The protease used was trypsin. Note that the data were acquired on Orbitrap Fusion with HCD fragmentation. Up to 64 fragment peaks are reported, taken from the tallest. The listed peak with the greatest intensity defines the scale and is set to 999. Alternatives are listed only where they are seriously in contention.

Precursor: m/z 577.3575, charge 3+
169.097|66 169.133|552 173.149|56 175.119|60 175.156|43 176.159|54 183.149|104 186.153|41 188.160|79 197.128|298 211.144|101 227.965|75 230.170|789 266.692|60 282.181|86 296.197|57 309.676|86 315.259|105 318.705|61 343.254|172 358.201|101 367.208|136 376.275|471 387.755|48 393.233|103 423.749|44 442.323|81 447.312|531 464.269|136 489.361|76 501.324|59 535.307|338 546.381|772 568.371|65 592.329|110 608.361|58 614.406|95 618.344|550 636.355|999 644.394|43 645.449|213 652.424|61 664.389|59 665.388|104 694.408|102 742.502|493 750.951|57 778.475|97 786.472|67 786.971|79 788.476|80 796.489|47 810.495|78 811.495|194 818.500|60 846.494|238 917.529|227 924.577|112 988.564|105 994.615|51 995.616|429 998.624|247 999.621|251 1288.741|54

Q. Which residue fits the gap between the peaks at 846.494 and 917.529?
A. Measured gap 71.035 versus residue mass 71.037: a match to alanine (A).

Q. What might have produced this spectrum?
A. (+229.16)-YAATPLAAPVVAK(+229.16) [0.99]

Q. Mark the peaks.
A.
  376.275 y1
  447.312 y2
  546.381 y3
  645.449 y4
  742.502 y5
  393.233 b1
  464.269 b2
  535.307 b3
  636.355 b4
  846.494 b6
  917.529 b7
  988.564 b8
  618.344 b4-H2O
  608.361 a4
  818.500 a6
  169.097 internal AP
  169.133 internal PV-CO
  183.149 internal PL-CO
  197.128 internal PV
  211.144 internal PL
  282.181 internal PLA
  296.197 internal PVV
  230.170 tag ion